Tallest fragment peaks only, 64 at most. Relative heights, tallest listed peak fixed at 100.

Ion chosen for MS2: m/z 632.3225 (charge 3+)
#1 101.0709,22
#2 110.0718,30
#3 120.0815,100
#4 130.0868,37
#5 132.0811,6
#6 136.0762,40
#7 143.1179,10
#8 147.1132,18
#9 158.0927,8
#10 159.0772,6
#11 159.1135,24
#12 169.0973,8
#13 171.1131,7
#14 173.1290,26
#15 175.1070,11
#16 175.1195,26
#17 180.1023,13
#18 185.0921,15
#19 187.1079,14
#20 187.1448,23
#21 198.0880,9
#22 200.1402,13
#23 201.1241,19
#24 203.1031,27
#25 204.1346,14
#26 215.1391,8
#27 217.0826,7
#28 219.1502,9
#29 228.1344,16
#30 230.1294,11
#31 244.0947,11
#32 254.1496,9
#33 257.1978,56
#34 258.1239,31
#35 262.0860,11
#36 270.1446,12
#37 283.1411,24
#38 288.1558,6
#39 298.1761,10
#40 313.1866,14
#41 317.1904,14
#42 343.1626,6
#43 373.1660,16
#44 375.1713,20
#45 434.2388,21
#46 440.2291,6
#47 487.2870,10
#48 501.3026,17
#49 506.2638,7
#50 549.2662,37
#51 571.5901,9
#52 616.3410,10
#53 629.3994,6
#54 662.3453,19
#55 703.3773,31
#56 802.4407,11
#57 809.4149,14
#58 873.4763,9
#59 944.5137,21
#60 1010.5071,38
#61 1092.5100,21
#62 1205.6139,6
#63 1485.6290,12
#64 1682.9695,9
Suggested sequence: TTLM[+15.9949]NIIGC[+57.0215]MDKPSLGK - near certain, 98%
Formula: C79H139N21O26S3
Monoisotopic mass: 1893.9362 Da
Error: +5.0 ppm
Matched intensity: 20%
Cleavages seen: 8 of 16
Neutral mass: 1893.946 Da
Residues whose order the peaks leave open: L3-I6, G8-D11, P13-S14
Assignments: y1-NH3 130.0868; y1 147.1132; y3²⁺ 159.1135; a2 175.1070; b2-H2O 185.0921; y2-NH3 187.1079; b2 203.1031; y2 204.1346; b3-H2O 298.1761; y5 501.3026; y6 629.3994; y10 1092.5100; y11 1205.6139

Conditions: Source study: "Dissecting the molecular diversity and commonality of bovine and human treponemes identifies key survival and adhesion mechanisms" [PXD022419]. Recorded for this sample: organism: Treponema sp. T19; material: cell pellet. Proteolysis was carried out with trypsin. Instrument | Q Exactive.